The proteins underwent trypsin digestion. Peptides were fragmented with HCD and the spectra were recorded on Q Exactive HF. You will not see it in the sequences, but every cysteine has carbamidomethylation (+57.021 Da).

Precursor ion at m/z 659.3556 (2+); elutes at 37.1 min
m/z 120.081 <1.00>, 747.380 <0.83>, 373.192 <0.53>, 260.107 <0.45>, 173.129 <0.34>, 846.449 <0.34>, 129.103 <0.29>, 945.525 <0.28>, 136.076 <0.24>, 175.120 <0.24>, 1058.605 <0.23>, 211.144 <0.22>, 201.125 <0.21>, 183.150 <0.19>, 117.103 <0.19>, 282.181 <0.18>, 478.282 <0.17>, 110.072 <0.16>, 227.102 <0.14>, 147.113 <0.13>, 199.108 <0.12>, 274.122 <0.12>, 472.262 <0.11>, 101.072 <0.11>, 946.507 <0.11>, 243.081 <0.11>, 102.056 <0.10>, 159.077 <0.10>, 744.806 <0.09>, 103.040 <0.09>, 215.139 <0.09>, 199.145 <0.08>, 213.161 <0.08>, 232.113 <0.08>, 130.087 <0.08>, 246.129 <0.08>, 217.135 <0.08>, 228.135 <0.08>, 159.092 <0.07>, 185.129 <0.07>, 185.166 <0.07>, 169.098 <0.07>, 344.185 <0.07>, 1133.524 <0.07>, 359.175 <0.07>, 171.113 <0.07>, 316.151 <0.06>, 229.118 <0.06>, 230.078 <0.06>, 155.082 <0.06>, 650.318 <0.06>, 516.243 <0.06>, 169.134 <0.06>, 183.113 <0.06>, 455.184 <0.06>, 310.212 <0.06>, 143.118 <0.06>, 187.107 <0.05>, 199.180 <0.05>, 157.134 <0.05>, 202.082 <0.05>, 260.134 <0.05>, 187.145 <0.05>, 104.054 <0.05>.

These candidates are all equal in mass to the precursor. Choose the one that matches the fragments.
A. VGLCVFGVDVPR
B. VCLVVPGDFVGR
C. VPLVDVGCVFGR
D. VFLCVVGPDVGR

B
Series b and y, matched ions: 1 for A, 10 for B, 3 for C and 1 for D.

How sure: 0.99
Ions assigned: 175.120: y1 +R | 478.282: y4 +FVG | 650.318: y6 +GD | 747.380: y7 +P | 846.449: y8 +V | 945.525: y9 +V | 1058.605: y10 +L | 260.107: b2 +VC | 373.192: b3 +L | 472.262: b4 +V | 232.113: a2 | 155.082: int PG | 185.166: int LV-CO | 199.145: int VV | 213.161: int LV | 246.129: int CL-CO | 274.122: int CL | 120.081: imm F